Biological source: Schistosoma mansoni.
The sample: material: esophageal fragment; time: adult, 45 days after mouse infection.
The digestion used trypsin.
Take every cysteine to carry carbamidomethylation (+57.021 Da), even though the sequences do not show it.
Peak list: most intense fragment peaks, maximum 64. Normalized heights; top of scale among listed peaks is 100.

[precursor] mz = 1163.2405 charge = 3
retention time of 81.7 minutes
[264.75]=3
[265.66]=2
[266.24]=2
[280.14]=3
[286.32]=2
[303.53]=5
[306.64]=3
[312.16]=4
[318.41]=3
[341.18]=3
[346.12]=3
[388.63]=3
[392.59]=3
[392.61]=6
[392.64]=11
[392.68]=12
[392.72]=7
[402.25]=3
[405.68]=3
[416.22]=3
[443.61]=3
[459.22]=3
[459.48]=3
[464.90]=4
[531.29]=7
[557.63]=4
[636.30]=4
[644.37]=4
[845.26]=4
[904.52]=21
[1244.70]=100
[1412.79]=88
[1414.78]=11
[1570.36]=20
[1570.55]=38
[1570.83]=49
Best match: EVTFLNDCVGPDVVNACANPAPGSVFLLENLR (tentative)
Neutral mass: 3486.700 Da
Peak identities: 312.16: b3-H2O; 341.18: PGSV internal; 346.12: NAC internal; 402.25: y3; 459.22: b4-H2O; 531.29: y4; 644.37: y5; 904.52: y7; 1244.70: y11; 1412.79: y13